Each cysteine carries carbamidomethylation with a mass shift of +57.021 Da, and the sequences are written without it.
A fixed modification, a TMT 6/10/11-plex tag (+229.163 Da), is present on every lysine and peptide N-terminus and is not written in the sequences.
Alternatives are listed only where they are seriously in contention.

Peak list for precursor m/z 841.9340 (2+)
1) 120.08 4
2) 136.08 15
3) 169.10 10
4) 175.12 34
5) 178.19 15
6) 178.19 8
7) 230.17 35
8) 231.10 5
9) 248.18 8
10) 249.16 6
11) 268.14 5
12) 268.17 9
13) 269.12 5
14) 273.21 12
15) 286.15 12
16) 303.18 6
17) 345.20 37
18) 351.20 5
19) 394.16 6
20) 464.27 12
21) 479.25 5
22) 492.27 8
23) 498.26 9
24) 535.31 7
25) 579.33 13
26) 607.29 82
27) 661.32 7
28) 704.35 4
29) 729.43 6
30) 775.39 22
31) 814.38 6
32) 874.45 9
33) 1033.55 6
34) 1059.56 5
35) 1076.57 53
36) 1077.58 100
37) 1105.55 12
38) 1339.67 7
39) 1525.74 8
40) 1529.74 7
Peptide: DFDPAVTEYIQR
Estimated confidence: 0.99
Alternatives: nothing close
Explained intensity: 63%
Cleavages seen: 9 of 11
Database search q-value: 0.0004
Protein's organism: Homo sapiens
Precursor neutral mass: 1681.853 Da
Residues the ladder does not order: T7-E8, Y9-I10
Marked peaks: y1 (175.12) | y2 (303.18) | y4 (579.33) | y9 (1076.57) | b1 (345.20) | b2 (492.27) | b3 (607.29) | b4 (704.35) | b5 (775.39) | b6 (874.45) | y2-NH3 (286.15) | y11-NH3 2+ (661.32) | a2 (464.27) | PA internal (169.10) | TE internal (231.10) | PAV internal (268.17) | TEY internal (394.16) | PAVTE internal (498.26) | imm. F (120.08) | imm. Y (136.08) | whole tag (230.17)

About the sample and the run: Sample from Homo sapiens. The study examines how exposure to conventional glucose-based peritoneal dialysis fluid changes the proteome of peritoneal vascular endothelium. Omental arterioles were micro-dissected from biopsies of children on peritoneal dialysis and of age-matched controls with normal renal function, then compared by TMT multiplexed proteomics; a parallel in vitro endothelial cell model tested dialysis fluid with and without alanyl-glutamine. Proteins were cut into peptides with trypsin. The mass spectrometer used was Q Exactive, with HCD as the fragmentation method.